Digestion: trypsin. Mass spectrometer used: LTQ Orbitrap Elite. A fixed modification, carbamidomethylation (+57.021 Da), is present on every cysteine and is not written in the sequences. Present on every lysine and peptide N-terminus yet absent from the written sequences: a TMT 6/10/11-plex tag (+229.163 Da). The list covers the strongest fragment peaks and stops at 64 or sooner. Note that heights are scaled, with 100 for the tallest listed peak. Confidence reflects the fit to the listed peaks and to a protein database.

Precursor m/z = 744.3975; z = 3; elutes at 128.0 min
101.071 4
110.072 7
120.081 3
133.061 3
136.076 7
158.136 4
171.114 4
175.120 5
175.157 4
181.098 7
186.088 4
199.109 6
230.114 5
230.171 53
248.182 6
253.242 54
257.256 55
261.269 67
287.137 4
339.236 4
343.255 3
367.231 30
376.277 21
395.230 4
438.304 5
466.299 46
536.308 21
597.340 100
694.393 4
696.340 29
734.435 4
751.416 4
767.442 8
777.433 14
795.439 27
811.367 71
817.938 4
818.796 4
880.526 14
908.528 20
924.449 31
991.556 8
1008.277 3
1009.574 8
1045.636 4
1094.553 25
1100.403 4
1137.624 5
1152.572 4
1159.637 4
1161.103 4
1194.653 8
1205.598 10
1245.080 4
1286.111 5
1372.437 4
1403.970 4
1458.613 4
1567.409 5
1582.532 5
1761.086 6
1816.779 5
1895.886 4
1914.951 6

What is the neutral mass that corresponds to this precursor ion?
By the relation M = (m/z − 1.00728) × 3, M is 2230.171 Da.

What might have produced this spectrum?
HVMPTLTQGLIDCCK (99%)

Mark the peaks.
- immonium Q, 101.07
- immonium H, 110.07
- internal GL, 171.11
- internal PT-H2O, 181.10
- internal QG, 186.09
- internal PT, 199.11
- internal TQ, 230.11
- cleaved tag, 230.17
- internal TQG, 287.14
- a1, 339.24
- b1, 367.23
- y1, 376.28
- a2, 438.30
- b2, 466.30
- y2, 536.31
- b3, 597.34
- b4, 694.39
- y3, 696.34
- a5, 767.44
- b5-H2O, 777.43
- b5, 795.44
- y4, 811.37
- a6, 880.53
- b6, 908.53
- y5, 924.45
- b7-H2O, 991.56
- b7, 1009.57
- y7, 1094.55
- b8, 1137.62
- b9, 1194.65
- y8-NH3, 1205.60